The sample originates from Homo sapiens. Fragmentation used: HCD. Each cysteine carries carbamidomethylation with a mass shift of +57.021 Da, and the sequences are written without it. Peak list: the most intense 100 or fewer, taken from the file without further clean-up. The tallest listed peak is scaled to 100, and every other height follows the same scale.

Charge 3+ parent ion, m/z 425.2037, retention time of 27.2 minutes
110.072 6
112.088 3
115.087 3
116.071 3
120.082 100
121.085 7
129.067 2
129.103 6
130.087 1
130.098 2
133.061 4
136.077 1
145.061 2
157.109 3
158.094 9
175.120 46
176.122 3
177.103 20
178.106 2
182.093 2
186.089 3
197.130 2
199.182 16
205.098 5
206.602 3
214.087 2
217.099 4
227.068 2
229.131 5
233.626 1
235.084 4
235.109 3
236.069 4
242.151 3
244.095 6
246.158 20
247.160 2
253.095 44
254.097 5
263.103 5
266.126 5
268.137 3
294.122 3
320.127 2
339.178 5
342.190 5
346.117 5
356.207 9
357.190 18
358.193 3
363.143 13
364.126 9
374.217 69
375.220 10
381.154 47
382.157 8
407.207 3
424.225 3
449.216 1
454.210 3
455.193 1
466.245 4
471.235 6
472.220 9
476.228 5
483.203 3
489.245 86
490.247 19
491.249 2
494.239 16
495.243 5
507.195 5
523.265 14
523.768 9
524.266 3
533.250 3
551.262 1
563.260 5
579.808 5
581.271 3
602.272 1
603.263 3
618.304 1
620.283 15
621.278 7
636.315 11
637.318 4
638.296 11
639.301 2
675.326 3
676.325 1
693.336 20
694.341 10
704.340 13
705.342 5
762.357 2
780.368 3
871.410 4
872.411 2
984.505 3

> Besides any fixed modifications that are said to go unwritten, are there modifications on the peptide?
Yes. Mods: deamidation on N1.

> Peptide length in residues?
The peptide is 11 residues long.

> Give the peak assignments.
{"175.120": "y1", "246.158": "y2", "374.217": "y3", "489.245": "y4", "636.315": "y5", "693.336": "y6", "780.368": "y7", "253.095": "b2", "381.154": "b3", "494.239": "b4", "581.271": "b5", "638.296": "b6", "157.109": "y1-18", "158.094": "y1-17", "229.131": "y2-17", "356.207": "y3-18", "357.190": "y3-17", "471.235": "y4-18", "472.220": "y4-17", "618.304": "y5-18", "675.326": "y6-18", "762.357": "y7-18", "235.084": "b2-18", "236.069": "b2-17", "363.143": "b3-18", "364.126": "b3-17", "476.228": "b4-18", "563.260": "b5-18", "620.283": "b6-18", "466.245": "a4", "145.061": "int. SG", "177.103": "int. GF-28", "205.098": "int. GF", "235.109": "int. FD-28", "242.151": "int. QL", "244.095": "int. DQ", "263.103": "int. FD", "266.126": "int. HQ", "320.127": "int. GFD", "110.072": "Imm-H", "112.088": "Imm-R-17", "120.082": "Imm-F", "121.085": "Imm-F isotope", "176.122": "y1 isotope", "178.106": "int. GF-28 isotope", "247.160": "y2 isotope", "254.097": "b2 isotope", "358.193": "y3-17 isotope", "375.220": "y3 isotope", "382.157": "b3 isotope", "490.247": "y4 isotope", "491.249": "y4 2nd isotope", "495.243": "b4 isotope", "637.318": "y5 isotope", "639.301": "b6 isotope", "676.325": "y6-18 isotope", "694.341": "y6 isotope"}

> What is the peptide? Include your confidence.
1. N(deam)HQLSGFDQAR: 99%

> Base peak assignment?
The signal at m/z 120.082 corresponds to Imm-F, namely the immonium ion of phenylalanine.

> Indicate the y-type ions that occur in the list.
y1, y2, y3, y4, y5, y6 and y7.

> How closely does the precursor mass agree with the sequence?
Taking 425.2022 as the calculated m/z, the error equals +3.6 ppm.